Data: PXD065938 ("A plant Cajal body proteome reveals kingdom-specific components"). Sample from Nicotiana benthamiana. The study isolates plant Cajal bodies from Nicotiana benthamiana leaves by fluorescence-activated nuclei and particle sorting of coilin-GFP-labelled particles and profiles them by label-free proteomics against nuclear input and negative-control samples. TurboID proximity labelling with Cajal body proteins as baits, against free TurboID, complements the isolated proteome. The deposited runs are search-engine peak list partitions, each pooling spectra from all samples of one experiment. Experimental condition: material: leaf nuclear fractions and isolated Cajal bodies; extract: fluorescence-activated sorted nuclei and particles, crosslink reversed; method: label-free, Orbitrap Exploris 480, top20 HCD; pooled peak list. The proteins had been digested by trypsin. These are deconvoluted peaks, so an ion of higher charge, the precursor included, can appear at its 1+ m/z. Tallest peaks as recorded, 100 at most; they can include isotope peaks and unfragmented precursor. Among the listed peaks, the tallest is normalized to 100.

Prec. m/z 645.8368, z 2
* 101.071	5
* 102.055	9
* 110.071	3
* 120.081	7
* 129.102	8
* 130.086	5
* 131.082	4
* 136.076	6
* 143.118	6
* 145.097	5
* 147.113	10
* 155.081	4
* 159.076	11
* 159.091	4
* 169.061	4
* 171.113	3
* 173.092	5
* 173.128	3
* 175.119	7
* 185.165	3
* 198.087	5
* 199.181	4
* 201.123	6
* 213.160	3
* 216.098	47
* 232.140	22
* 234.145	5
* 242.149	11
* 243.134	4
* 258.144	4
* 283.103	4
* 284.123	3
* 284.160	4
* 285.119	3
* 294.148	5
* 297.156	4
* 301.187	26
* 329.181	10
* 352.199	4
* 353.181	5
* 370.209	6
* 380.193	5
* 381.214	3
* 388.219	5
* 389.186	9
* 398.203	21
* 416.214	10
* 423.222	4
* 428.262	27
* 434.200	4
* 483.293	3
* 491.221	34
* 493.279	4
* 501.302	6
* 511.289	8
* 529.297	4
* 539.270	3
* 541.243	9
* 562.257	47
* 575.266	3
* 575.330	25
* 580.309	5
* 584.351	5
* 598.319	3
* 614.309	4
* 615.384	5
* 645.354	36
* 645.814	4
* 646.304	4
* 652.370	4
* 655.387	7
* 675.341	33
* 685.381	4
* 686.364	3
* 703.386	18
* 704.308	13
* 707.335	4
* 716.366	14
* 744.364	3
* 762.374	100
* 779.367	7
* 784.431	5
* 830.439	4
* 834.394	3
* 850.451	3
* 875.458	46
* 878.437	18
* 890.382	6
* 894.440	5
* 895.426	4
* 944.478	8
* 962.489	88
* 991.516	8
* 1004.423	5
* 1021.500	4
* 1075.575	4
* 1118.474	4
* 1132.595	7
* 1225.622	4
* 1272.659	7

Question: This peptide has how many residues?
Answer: The peptide is 14 residues long.

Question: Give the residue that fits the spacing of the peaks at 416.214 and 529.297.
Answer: A residue mass of 113.084, that of leucine or isoleucine (L/I), matches the observed gap of 113.083.

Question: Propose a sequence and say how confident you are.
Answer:
  TGGLSLSLAGSDGR | firm, 99%

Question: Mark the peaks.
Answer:
  131.082 a(2)
  143.118 int GL-CO
  159.076 b(2)
  171.113 int GL
  173.128 int LS-CO
  175.119 y(1)
  198.087 b(3)-H2O
  201.123 int LS
  216.098 b(3)
  232.140 y(2)
  242.149 int LAG
  258.144 int GLS
  301.187 a(4)
  329.181 b(4)
  388.219 a(5)
  398.203 b(5)-H2O
  416.214 b(5)
  434.200 y(4)
  491.221 y(5)
  501.302 a(6)
  511.289 b(6)-H2O
  529.297 b(6)
  562.257 y(6)
  598.319 b(7)-H2O
  675.341 y(7)
  744.364 y(8)-H2O
  762.374 y(8)
  875.458 y(9)
  944.478 y(10)-H2O
  962.489 y(10)
  1075.575 y(11)
  1132.595 y(12)

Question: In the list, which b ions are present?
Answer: b2, b3, b4, b5 and b6.

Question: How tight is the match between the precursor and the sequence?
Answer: Taking 645.8360 as the calculated m/z, the error equals +1.2 ppm.

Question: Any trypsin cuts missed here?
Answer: Zero missed sites.

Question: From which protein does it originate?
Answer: AT-hook motif nuclear-localized protein (LOC104236236, A0A1U7XFJ0, Nicotiana sylvestris), residues 248 to 261 (shared; other genes: 2).